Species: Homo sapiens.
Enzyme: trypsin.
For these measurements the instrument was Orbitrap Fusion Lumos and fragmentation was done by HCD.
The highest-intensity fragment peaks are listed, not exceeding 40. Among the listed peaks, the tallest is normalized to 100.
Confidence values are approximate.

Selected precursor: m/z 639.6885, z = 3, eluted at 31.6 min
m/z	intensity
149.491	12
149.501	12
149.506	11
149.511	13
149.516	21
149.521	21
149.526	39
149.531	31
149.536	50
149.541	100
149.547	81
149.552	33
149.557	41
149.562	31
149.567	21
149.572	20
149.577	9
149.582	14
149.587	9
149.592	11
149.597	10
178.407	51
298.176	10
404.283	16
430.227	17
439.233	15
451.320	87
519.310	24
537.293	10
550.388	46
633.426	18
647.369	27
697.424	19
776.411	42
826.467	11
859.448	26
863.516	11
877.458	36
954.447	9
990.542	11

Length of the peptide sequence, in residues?
Residues: 11.

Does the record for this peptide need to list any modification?
Yes, this peptide carries a TMTpro tag on the N-terminus, oxidation on M9 and a TMTpro tag on K11.

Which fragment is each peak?
451.320,y(1)
550.388,y(2)
776.411,b(4)
877.458,b(5)
647.369,b(3)
859.448,b(5)-H2O
519.310,b(2)
697.424,y(3)
633.426,y(3)-CH4SO
404.283,b(1)
990.542,b(6)
863.516,y(5)-CH4SO
826.467,y(4)

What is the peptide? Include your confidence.
[+304.2071]-VDQETLTEM[+15.9949]VK[+304.2071]
Confidence: 99%

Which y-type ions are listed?
y1, y2, y3 and y4.